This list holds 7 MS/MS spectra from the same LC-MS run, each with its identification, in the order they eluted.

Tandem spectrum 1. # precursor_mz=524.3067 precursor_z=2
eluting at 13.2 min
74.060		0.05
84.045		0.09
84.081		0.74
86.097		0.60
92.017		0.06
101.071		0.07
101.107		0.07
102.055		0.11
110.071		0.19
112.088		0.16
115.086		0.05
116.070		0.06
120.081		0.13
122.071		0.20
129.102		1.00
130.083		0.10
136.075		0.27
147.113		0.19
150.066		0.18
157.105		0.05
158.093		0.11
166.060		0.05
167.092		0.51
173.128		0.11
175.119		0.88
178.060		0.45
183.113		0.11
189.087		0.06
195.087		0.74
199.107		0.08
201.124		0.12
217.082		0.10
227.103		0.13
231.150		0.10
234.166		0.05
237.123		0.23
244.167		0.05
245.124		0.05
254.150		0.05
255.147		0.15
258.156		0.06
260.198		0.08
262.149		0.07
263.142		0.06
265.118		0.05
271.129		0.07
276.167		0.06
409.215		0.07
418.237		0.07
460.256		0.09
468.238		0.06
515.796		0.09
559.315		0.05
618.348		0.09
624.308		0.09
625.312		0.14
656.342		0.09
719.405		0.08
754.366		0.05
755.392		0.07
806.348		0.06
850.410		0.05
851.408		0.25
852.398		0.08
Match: KFVNEVRR
How sure: strong, 85%
Modifications: none
Bonds covered: 3 of 7
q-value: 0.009
Measured neutral mass: 1046.599 Da
Ion assignments: 84.045: immonium E-H2O; 84.081: immonium K-NH3; 101.107: a1; 102.055: immonium E; 112.088: immonium R-NH3; 120.081: immonium F; 158.093: y1-NH3; 175.119: y1; 258.156: b2-H2O; 276.167: b2; 460.256: y7 2+; 515.796: precursor-NH3 2+; 656.342: y5-NH3

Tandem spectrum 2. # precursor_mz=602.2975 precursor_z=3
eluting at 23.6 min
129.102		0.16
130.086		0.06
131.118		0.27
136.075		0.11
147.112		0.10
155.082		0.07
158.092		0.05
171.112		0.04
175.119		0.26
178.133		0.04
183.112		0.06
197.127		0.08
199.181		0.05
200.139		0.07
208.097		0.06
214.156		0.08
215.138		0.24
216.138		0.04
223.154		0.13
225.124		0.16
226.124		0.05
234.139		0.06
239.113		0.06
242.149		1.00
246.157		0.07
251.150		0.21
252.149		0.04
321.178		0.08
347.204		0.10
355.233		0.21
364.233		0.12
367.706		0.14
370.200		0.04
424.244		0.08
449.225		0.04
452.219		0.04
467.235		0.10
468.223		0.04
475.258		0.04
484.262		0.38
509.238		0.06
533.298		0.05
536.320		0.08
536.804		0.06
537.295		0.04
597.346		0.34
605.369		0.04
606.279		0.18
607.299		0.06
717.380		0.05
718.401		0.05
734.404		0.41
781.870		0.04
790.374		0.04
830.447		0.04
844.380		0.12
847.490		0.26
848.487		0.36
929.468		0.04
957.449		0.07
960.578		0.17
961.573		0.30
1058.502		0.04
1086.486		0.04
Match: LEAVDREGSELPGMSSK
How sure: strong, 90%
Modifications: none
Bonds covered: 10 of 16
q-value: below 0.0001
From protein: Interphotoreceptor matrix proteoglycan 1 (Impg1, Q8R1W8)
Location: 419-435
Measured neutral mass: 1803.871 Da
Ion assignments: 129.102: y1-H2O; 130.086: y1-NH3; 147.112: y1; 215.138: a2; 216.138: y2-H2O; 225.124: b2-H2O; 234.139: y2; 321.178: y3; 452.219: y4; 468.223: y9 2+; 509.238: y5; 606.279: y6; 781.870: y15 2+; 929.468: a9; 957.449: b9; 1058.502: a10; 1086.486: b10
Another precursor seems to contribute: LQILHIHTAR/2 at m/z 601.36, with 175.119: y1; 242.149: b2; 246.157: y2; 347.204: y3; 355.233: b3; 484.262: y4; 597.346: y5; 605.369: b5; 734.404: y6

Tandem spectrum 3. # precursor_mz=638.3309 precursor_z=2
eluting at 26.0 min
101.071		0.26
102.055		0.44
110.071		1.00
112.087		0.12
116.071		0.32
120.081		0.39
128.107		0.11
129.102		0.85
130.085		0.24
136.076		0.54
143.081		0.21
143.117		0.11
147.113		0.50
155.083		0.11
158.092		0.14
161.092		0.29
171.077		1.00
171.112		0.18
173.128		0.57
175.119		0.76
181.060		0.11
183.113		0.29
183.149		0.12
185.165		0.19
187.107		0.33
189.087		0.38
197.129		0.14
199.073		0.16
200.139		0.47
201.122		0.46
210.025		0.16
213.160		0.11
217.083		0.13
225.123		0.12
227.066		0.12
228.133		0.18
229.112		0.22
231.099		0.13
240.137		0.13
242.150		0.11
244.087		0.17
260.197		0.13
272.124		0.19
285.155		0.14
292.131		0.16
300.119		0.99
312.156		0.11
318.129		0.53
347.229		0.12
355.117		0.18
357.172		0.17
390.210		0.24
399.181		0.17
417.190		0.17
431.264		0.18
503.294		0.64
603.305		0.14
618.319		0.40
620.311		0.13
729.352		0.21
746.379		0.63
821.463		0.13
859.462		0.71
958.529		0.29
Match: STEVLQDLTNR
How sure: very strong, 99%
Modifications: none
Bonds covered: 8 of 10
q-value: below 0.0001
From protein: Retinal-specific phospholipid-transporting ATPase ABCA4 (Abca4, O35600)
Location: 1517-1527
Measured neutral mass: 1274.647 Da
Ion assignments: 101.071: immonium Q; 102.055: immonium E; 112.087: immonium R-NH3; 158.092: y1-NH3; 161.092: a2; 171.077: b2-H2O; 175.119: y1; 189.087: b2; 300.119: b3-H2O; 318.129: b3; 390.210: y3; 503.294: y4; 618.319: y5; 729.352: y6-NH3; 746.379: y6; 859.462: y7; 958.529: y8

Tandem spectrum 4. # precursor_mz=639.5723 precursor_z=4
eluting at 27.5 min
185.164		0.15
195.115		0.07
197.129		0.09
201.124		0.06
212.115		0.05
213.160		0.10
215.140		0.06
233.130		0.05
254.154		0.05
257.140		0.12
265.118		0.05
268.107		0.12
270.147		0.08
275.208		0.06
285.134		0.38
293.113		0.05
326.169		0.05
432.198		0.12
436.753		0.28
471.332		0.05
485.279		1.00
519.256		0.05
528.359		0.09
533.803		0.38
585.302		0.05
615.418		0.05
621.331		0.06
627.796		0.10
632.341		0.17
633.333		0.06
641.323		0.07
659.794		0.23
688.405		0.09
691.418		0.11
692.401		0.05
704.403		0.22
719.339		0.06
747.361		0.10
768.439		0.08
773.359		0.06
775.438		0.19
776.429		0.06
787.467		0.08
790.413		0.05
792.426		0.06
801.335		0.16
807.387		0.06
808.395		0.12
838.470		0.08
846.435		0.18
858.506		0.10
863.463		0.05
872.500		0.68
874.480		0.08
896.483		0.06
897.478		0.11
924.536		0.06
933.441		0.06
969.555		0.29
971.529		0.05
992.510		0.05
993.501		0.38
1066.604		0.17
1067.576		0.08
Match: (-17.03)-QLTLQHHM(+15.99)GSADLNATFYGPVKK
How sure: strong, 90%
Modifications: cyclisation to pyroglutamate on the N-terminus and oxidation on M8
Bonds covered: 8 of 22
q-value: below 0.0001
Measured neutral mass: 2554.260 Da
Ion assignments: 197.129: a2; 275.208: y2; 326.169: b3; 471.332: y4; 528.359: y5; 659.794: b12 2+; 691.418: y6; 773.359: b14 2+; 838.470: y7

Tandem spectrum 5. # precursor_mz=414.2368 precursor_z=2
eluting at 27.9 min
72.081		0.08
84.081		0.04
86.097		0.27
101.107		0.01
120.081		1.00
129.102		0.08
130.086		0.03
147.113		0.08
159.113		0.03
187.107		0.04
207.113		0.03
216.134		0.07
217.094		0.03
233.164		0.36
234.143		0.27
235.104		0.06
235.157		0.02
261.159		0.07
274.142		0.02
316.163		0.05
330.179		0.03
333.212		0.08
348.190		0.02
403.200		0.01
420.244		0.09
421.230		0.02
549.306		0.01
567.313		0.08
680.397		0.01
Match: FLFSVSK
How sure: very strong, 99%
Modifications: none
Bonds covered: 6 of 6
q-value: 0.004
From protein: Rod cGMP-specific 3',5'-cyclic phosphodiesterase subunit beta (Pde6b, P23440)
Location: 543-549
Measured neutral mass: 826.459 Da
Ion assignments: 72.081: immonium V; 84.081: immonium K-NH3; 86.097: immonium L/I; 101.107: immonium K; 120.081: immonium F; 129.102: y1-H2O; 130.086: y1-NH3; 147.113: y1; 159.113: internal-SV-CO; 187.107: internal-SV; 216.134: y2-H2O; 233.164: a2; 234.143: y2; 261.159: b2; 274.142: internal-SVS; 330.179: internal-LFS-H2O; 333.212: y3; 348.190: internal-LFS; 420.244: y4; 549.306: y5-H2O; 567.313: y5; 680.397: y6

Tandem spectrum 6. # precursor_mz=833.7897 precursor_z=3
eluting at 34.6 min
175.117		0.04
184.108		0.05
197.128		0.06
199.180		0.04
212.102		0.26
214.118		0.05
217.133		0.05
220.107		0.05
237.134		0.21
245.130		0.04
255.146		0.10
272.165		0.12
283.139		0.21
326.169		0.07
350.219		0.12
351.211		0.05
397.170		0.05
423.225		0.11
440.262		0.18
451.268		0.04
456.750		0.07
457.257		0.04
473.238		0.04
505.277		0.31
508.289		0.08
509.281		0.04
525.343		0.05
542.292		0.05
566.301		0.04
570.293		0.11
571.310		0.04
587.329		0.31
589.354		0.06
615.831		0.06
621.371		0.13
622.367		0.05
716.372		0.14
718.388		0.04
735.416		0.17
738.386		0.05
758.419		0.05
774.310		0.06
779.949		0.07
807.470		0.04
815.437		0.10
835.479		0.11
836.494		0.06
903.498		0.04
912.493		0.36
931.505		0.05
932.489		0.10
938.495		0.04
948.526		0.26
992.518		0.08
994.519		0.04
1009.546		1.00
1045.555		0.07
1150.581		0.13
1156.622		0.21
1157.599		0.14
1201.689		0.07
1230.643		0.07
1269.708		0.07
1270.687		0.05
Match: VHLTGINVNPNALFPPVEFPAPR
How sure: very strong, 99%
Modifications: none
Bonds covered: 16 of 22
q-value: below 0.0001
From protein: Fatty acid synthase (Fasn, P19096)
Location: 803-825
Measured neutral mass: 2498.347 Da
Ion assignments: 175.117: y1; 184.108: internal-NP-CO; 197.128: internal-PV; 212.102: internal-NP; 214.118: internal-NV; 217.133: b4-H2O 2+; 237.134: b2; 245.130: internal-FP; 255.146: y2-NH3; 283.139: internal-PNA; 326.169: internal-PVE; 350.219: b3; 423.225: internal-PPVE; 440.262: y4; 451.268: b4; 456.750: y8 2+; 473.238: internal-PVEF; 505.277: y9 2+; 508.289: b5; 570.293: internal-PPVEF; 571.310: b11-H2O 2+; 587.329: y5; 615.831: b12 2+; 621.371: b6; 716.372: y6; 718.388: b7-NH3; 735.416: b7; 815.437: y7; 912.493: y8; 931.505: b9-NH3; 948.526: b9; 992.518: y9-NH3; 1009.546: y9; 1156.622: y10; 1230.643: b12; 1269.708: y11

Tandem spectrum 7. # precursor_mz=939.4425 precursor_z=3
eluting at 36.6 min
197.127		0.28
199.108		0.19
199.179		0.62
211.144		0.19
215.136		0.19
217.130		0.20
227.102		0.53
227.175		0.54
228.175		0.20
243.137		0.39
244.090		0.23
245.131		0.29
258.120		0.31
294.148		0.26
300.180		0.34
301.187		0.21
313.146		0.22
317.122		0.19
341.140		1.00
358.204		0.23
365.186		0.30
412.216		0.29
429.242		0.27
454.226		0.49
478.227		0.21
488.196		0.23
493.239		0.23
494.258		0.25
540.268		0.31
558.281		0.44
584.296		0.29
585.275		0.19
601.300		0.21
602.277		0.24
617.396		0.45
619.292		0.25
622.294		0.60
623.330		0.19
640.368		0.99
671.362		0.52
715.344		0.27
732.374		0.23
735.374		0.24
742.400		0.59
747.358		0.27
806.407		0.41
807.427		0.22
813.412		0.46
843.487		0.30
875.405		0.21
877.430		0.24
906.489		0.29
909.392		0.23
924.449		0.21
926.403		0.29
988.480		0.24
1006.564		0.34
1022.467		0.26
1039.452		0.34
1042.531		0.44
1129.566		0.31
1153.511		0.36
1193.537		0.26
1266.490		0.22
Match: ILLDNYC(+57.02)FPENLMGMQAAIEQAM(+15.99)K
How sure: strong, 90%
Modifications: carbamidomethylation on C7 and oxidation on M23
Bonds covered: 8 of 23
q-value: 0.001
From protein: Retinol-binding protein 3 (Rbp3, P49194)
Location: 34-57
Measured neutral mass: 2815.306 Da
Ion assignments: 199.179: a2; 227.175: b2; 294.148: y2; 301.187: y3-CH4SO; 365.186: y3; 429.242: y4-CH4SO; 454.226: internal-PENL; 493.239: y4; 494.258: y9-H2O 2+; 622.294: y5; 735.374: y6; 806.407: y7; 875.405: b7-NH3; 877.430: y8; 988.480: y9-NH3; 1022.467: b8-NH3; 1129.566: y11-CH4SO

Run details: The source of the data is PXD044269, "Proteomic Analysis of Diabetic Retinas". The sample analysed here came from Mus musculus. Sample conditions: strain: C57BL/6J; material: retina; extract: global proteome (no glycan enrichment). Enzyme used for proteolysis: trypsin. The mass spectrometer used was LTQ Orbitrap Velos, with HCD as the fragmentation method.